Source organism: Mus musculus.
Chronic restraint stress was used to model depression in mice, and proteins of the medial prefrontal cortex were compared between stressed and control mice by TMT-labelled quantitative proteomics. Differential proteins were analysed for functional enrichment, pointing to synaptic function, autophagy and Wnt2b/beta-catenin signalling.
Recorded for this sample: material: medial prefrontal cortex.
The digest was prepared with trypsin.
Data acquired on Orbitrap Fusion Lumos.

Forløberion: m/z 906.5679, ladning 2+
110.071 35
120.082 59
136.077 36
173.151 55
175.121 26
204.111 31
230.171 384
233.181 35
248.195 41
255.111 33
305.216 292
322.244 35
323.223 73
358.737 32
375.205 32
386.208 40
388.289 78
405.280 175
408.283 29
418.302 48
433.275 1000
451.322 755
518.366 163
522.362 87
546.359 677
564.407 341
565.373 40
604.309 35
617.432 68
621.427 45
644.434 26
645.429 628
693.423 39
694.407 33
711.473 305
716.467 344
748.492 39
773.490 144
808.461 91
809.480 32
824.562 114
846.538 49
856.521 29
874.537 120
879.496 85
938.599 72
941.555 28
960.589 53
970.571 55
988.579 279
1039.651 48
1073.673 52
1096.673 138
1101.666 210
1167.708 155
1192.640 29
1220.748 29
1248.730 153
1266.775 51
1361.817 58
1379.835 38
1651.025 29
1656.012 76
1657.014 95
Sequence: [+304.2071]-QIVAGTNLFIK[+304.2071] (confidence 99%)
Modified residues: a TMTpro tag on the N-terminus and a TMTpro tag on K11 | Molecular formula: C72[13C]14H144N16[15N]4O21 | Intensity explained: 78% | Bonds covered: 10 of 10 | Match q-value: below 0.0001 | Source protein: Cystatin-B (Cstb, Q62426) | Taxon: Mus musculus
Peak assignments: 120.082 Imm-F; 305.216 whole tag; 375.205 int. NLF; 386.208 int. GTNL; 405.280 a1; 433.275 b1; 451.322 y1; 518.366 a2; 546.359 b2; 564.407 y2; 617.432 a3; 645.429 b3; 711.473 y3; 716.467 b4; 773.490 b5; 824.562 y4; 846.538 a6; 856.521 b6-H2O; 874.537 b6; 938.599 y5; 960.589 a7; 970.571 b7-H2O; 988.579 b7; 1039.651 y6; 1073.673 a8; 1096.673 y7; 1101.666 b8; 1167.708 y8; 1248.730 b9; 1266.775 y9; 1361.817 b10